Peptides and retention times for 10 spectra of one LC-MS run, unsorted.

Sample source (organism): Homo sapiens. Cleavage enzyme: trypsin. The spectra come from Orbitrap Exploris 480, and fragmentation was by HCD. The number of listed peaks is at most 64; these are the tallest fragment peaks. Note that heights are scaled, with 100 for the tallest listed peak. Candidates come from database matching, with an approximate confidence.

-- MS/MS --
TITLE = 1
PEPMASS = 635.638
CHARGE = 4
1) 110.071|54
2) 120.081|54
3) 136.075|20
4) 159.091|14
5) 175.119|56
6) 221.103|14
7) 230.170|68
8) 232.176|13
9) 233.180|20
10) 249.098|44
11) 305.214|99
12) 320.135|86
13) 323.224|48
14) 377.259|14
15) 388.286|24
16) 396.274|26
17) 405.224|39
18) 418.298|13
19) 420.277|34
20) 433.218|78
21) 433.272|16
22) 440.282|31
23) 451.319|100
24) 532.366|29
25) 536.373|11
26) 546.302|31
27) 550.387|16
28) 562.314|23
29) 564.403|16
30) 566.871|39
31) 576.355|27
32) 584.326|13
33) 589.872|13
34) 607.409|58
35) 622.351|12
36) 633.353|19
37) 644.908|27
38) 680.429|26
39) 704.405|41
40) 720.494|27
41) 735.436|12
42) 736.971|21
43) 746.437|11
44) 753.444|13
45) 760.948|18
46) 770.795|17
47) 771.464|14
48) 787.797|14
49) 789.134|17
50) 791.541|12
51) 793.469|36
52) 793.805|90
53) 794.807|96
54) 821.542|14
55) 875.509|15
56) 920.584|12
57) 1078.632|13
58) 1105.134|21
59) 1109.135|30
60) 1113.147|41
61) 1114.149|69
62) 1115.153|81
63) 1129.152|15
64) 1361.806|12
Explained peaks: {"175.119": "y1", "791.541": "y4", "396.274": "y4++", "920.584": "y5", "566.871": "y7++", "1361.806": "y9", "433.272": "b1", "562.314": "b2", "633.353": "b3", "746.437": "b4", "589.872": "b5++", "704.405": "b7++", "760.948": "b8++", "305.214": "cleaved tag"}
Match: [TMTpro]-QEALK[TMTpro]NDLVEALK[TMTpro]R
Confidence: 99%
tR = 82.7 min

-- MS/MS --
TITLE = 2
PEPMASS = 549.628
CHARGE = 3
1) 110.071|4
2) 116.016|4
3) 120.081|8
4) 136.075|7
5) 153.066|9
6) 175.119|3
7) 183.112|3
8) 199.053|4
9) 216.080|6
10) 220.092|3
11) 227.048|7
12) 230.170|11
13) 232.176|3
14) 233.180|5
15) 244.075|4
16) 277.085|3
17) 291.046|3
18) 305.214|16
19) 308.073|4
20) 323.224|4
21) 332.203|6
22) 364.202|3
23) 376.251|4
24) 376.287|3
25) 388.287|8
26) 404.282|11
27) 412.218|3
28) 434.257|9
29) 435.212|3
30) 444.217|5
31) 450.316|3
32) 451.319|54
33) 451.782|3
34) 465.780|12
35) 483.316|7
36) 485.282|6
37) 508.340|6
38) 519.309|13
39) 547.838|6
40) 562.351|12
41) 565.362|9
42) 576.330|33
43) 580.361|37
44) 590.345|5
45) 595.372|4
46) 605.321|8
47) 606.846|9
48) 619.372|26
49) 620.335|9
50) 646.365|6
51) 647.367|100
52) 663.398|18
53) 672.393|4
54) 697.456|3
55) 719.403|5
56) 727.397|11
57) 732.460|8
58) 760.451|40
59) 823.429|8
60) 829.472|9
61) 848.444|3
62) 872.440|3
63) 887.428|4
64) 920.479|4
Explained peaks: {"451.319": "y1", "580.361": "y2", "727.397": "y3", "364.202": "y3++", "887.428": "y4", "444.217": "y4++", "404.282": "b1", "519.309": "b2", "576.330": "b3", "647.367": "b4", "760.451": "b5", "920.479": "b6", "562.351": "y2-H2O", "663.398": "y3-CH4SO", "332.203": "y3-CH4SO++", "823.429": "y4-CH4SO", "412.218": "y4-CH4SO++", "435.212": "y4-H2O++", "376.287": "a1", "619.372": "a4", "732.460": "a5", "277.085": "internal-M[Oxidation]E", "308.073": "internal-C[Carbamidomethyl]M[Oxidation]", "305.214": "cleaved tag"}
Match: [TMTpro]-VDGALC[Carbamidomethyl]M[Oxidation]EK[TMTpro]
Confidence: 99%
tR = 58.2 min

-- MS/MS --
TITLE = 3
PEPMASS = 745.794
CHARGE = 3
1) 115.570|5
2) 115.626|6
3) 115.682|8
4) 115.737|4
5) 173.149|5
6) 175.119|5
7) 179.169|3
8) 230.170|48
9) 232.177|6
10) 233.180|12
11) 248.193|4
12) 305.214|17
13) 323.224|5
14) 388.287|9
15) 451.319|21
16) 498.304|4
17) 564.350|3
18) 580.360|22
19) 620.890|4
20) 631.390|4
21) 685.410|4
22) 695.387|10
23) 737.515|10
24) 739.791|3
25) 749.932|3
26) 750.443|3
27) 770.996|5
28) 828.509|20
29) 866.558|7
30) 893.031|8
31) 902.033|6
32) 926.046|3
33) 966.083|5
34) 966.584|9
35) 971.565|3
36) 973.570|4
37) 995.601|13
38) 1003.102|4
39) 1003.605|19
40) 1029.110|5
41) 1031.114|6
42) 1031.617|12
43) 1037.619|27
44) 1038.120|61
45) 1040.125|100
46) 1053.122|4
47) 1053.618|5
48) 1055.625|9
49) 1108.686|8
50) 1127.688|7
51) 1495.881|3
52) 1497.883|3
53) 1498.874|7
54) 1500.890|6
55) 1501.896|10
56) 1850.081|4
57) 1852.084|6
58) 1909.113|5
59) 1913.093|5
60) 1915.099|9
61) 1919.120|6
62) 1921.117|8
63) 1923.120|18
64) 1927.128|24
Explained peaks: {"451.319": "y1", "580.360": "y2", "695.387": "y3", "1127.688": "y4", "564.350": "y4++", "620.890": "y5++", "685.410": "y6++", "749.932": "y7++", "737.515": "b1", "866.558": "b2", "995.601": "b3", "498.304": "b3++", "1108.686": "b4", "770.996": "b5++", "828.509": "b6++", "893.031": "b7++", "739.791": "parent-H2O+++", "305.214": "cleaved tag"}
Match: [TMTpro]-K[TMTpro]EEIK[TMTpro]DEK[TMTpro]
Confidence: 99%
tR = 45.0 min

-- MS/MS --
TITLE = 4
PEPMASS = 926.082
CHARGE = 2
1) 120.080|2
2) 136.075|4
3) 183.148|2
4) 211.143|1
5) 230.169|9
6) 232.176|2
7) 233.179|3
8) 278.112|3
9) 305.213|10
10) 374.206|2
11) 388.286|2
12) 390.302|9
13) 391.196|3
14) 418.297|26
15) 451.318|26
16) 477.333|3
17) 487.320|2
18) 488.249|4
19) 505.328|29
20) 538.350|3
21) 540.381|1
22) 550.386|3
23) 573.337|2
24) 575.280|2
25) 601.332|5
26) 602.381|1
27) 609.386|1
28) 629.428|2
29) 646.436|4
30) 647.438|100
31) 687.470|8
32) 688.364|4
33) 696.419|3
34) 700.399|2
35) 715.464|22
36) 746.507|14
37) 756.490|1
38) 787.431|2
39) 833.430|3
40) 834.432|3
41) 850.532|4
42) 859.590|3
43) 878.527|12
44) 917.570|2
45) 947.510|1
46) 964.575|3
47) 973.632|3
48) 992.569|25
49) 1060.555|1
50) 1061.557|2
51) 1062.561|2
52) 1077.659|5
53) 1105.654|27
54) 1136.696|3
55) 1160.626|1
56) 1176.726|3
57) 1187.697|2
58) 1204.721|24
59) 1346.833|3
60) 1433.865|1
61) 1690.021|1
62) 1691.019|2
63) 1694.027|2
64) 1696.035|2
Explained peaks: {"451.318": "y1", "550.386": "y2", "647.438": "y3", "746.507": "y4", "859.590": "y5", "973.632": "y6", "487.320": "y6++", "1136.696": "y7", "1346.833": "y9", "1433.865": "y10", "418.297": "b1", "505.328": "b2", "602.381": "b3", "715.464": "b4", "878.527": "b5", "992.569": "b6", "1105.654": "b7", "1204.721": "b8", "629.428": "y3-H2O", "1187.697": "b8-NH3", "390.302": "a1", "477.333": "a2", "687.470": "a4", "850.532": "a5", "964.575": "a6", "1077.659": "a7", "1176.726": "a8", "917.570": "parent-NH3++", "183.148": "internal-PI-CO", "211.143": "internal-PI", "278.112": "internal-YN", "374.206": "internal-PIY", "391.196": "internal-IYN", "488.249": "internal-PIYN", "601.332": "internal-PIYNL", "700.399": "internal-PIYNLV", "136.075": "immonium Y", "305.213": "cleaved tag"}
Match: [TMTpro]-LSPIYNLVPVK[TMTpro]
Confidence: 99%
tR = 98.9 min

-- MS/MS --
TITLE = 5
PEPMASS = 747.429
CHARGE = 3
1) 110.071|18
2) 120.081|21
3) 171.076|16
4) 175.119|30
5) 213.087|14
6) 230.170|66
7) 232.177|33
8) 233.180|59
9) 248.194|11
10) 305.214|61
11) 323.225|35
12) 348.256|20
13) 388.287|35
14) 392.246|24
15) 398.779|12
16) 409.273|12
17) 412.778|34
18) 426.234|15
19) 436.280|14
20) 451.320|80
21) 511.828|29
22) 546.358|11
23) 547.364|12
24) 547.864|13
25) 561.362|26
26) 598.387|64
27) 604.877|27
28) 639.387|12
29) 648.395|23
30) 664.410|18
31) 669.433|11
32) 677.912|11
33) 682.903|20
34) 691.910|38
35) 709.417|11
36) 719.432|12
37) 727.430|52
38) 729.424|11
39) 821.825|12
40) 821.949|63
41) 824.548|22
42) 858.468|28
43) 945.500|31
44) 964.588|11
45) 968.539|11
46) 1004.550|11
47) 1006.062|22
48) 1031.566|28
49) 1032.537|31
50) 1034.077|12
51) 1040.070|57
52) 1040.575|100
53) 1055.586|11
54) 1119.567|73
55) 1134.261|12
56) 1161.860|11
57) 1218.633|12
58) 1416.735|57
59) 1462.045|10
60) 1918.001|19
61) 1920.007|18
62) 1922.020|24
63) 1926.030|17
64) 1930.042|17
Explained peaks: {"451.320": "y1", "598.387": "y2", "727.430": "y3", "858.468": "y4", "945.500": "y5", "1032.537": "y6", "1119.567": "y7", "1218.633": "y8", "1416.735": "y10", "392.246": "b1", "824.548": "b2", "412.778": "b2++", "511.828": "b4++", "561.362": "b5++", "604.877": "b6++", "648.395": "b7++", "691.910": "b8++", "821.949": "b10++", "709.417": "y3-H2O", "639.387": "b7-H2O++", "682.903": "b8-H2O++", "120.081": "immonium F", "305.214": "cleaved tag"}
Match: [TMTpro]-SK[TMTpro]PTVSSSMEFK[TMTpro]
Confidence: 99%
tR = 64.6 min

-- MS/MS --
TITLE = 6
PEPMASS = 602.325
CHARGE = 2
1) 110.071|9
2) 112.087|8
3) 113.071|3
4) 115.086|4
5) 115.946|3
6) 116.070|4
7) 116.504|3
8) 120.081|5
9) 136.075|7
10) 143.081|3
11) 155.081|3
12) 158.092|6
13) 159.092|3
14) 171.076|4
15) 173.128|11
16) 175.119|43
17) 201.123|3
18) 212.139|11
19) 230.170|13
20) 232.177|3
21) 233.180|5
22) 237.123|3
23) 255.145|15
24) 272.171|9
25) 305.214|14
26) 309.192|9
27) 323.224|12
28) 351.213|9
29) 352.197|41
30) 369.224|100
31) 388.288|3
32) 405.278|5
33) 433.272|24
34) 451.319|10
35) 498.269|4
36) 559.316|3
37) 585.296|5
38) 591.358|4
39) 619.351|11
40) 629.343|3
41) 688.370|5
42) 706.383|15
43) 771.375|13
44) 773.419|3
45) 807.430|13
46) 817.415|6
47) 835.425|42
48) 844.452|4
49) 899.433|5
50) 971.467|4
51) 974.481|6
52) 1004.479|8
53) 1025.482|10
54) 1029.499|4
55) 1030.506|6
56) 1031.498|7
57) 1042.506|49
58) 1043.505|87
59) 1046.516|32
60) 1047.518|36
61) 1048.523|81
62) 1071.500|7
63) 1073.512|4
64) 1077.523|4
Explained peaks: {"175.119": "y1", "272.171": "y2", "369.224": "y3", "498.269": "y4", "585.296": "y5", "771.375": "y6", "433.272": "b1", "619.351": "b2", "706.383": "b3", "835.425": "b4", "158.092": "y1-NH3", "255.145": "y2-NH3", "351.213": "y3-H2O", "352.197": "y3-NH3", "688.370": "b3-H2O", "817.415": "b4-H2O", "405.278": "a1", "591.358": "a2", "807.430": "a4", "112.087": "immonium R-NH3", "159.092": "immonium W", "305.214": "cleaved tag"}
Match: [TMTpro]-QWSEPPR
Confidence: 99%
tR = 42.5 min

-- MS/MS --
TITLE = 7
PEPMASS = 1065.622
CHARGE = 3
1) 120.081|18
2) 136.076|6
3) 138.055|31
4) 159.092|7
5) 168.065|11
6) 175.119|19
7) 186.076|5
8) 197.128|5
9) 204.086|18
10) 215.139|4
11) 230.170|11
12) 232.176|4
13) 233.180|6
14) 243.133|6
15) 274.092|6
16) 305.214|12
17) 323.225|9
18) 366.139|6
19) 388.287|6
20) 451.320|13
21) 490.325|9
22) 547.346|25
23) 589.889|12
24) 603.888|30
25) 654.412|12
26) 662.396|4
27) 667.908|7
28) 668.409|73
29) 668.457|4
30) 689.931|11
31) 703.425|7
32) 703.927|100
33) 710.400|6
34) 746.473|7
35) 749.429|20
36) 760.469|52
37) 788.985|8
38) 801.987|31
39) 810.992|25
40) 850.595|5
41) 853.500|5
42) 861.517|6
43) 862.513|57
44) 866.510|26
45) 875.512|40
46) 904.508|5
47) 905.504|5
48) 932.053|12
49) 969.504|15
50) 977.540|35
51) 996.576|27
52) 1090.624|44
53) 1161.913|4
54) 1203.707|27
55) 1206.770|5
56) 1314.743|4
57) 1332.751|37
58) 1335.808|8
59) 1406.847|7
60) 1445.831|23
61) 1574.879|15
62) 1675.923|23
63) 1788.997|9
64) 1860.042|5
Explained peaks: {"175.119": "y1", "662.396": "y5", "749.429": "y6", "862.513": "y7", "977.540": "y8", "1090.624": "y9", "1203.707": "y10", "1332.751": "y11", "1445.831": "y12", "1574.879": "y13", "1675.923": "y14", "1788.997": "y15", "1860.042": "y16", "850.595": "b2", "490.325": "b3++", "547.346": "b4++", "1206.770": "b5", "603.888": "b5++", "1335.808": "b6", "668.409": "b6++", "1406.847": "b7", "703.927": "b7++", "760.469": "b8++", "810.992": "b9++", "875.512": "b10++", "932.053": "b11++", "996.576": "b12++", "1314.743": "y11-H2O", "801.987": "b9-H2O++", "866.510": "b10-H2O++", "197.128": "internal-LT-H2O", "215.139": "internal-LT", "243.133": "internal-IE", "120.081": "immonium F", "305.214": "cleaved tag"}
Match: [TMTpro]-K[TMTpro]IENLEALTELEILDISFNLLR
Confidence: 99%
tR = 106.7 min

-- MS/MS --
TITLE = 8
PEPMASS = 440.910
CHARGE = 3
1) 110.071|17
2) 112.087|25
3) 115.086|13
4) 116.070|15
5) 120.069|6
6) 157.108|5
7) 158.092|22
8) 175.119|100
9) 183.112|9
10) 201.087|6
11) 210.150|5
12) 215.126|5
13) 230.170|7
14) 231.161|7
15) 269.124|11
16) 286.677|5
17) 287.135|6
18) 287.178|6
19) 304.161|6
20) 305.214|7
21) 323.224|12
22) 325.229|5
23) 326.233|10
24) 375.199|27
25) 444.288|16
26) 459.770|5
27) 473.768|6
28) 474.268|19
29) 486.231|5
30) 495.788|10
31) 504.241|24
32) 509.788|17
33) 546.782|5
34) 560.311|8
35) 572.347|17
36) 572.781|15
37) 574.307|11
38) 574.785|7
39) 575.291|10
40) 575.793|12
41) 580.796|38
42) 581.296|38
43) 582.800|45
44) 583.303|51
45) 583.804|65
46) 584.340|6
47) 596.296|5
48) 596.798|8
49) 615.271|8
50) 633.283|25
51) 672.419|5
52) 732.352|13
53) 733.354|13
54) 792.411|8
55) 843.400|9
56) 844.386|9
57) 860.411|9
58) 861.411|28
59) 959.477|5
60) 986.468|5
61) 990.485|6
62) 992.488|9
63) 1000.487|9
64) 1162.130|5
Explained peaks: {"175.119": "y1", "304.161": "y2", "375.199": "y3", "504.241": "y4", "633.283": "y5", "732.352": "y6", "860.411": "y7", "231.161": "b1++", "473.768": "b5++", "157.108": "y1-H2O", "158.092": "y1-NH3", "287.135": "y2-NH3", "486.231": "y4-H2O", "615.271": "y5-H2O", "572.347": "b2-NH3", "286.677": "b2-NH3++", "112.087": "immonium R-NH3", "305.214": "cleaved tag"}
Match: [TMTpro]-RQVEEAER
Confidence: 99%
tR = 20.5 min

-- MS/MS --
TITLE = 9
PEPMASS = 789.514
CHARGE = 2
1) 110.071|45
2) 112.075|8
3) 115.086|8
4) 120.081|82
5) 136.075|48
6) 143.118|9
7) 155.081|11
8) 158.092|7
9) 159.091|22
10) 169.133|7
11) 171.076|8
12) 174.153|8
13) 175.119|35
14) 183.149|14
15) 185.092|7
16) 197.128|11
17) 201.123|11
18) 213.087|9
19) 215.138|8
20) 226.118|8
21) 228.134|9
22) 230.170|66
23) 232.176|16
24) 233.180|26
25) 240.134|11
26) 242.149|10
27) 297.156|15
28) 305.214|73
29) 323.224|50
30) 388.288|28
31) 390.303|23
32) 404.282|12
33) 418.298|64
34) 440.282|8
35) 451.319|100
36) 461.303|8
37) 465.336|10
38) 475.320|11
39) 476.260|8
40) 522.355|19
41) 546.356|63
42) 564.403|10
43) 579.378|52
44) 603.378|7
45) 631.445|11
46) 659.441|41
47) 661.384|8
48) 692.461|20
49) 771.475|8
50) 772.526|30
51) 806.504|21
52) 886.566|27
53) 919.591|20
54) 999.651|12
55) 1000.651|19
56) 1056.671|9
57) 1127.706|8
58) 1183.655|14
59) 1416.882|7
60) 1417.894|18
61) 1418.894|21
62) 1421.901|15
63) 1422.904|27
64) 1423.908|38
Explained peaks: {"451.319": "y1", "522.355": "y2", "579.378": "y3", "692.461": "y4", "806.504": "y5", "919.591": "y6", "418.298": "b1", "546.356": "b2", "659.441": "b3", "772.526": "b4", "886.566": "b5", "999.651": "b6", "1056.671": "b7", "1127.706": "b8", "390.303": "a1", "631.445": "a3", "242.149": "internal-LGA", "305.214": "cleaved tag"}
Match: [TMTpro]-LQILNLGAK[TMTpro]
Confidence: 99%
tR = 92.9 min

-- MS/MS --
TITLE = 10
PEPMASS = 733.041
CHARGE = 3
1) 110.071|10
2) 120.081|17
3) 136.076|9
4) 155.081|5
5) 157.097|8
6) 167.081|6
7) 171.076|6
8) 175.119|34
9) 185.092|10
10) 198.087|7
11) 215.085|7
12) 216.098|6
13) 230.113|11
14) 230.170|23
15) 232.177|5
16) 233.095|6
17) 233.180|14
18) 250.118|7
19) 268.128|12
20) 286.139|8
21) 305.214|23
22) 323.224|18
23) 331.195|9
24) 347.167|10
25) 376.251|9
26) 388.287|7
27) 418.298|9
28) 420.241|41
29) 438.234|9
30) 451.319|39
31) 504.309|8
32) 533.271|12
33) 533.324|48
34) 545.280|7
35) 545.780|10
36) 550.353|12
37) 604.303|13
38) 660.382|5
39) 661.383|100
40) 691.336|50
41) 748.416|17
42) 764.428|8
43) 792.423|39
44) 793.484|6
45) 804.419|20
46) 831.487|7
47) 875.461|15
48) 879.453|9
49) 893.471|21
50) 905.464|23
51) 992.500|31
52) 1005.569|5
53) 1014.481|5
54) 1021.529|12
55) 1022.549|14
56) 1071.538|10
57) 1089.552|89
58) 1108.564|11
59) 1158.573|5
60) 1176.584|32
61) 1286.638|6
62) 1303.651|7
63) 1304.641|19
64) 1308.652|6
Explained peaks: {"175.119": "y1", "347.167": "y3", "533.271": "y5", "604.303": "y6", "691.336": "y7", "804.419": "y8", "905.464": "y9", "992.500": "y10", "1089.552": "y11", "545.280": "y11++", "1176.584": "y12", "1304.641": "y13", "420.241": "b1", "533.324": "b2", "661.383": "b3", "792.423": "b4", "893.471": "b5", "1021.529": "b6", "1108.564": "b7", "1071.538": "y11-H2O", "1158.573": "y12-H2O", "1286.638": "y13-H2O", "875.461": "b5-H2O", "764.428": "a4", "157.097": "internal-VG", "167.081": "internal-SP-H2O", "185.092": "internal-SP", "198.087": "internal-QS-H2O", "215.085": "internal-MT-H2O", "216.098": "internal-QS", "230.113": "internal-TQ", "233.095": "internal-MT", "268.128": "internal-PST-H2O", "286.139": "internal-PST", "305.214": "cleaved tag"}
Match: [TMTpro]-DIQMTQSPSTLSASVGDR
Confidence: 99%
tR = 71.1 min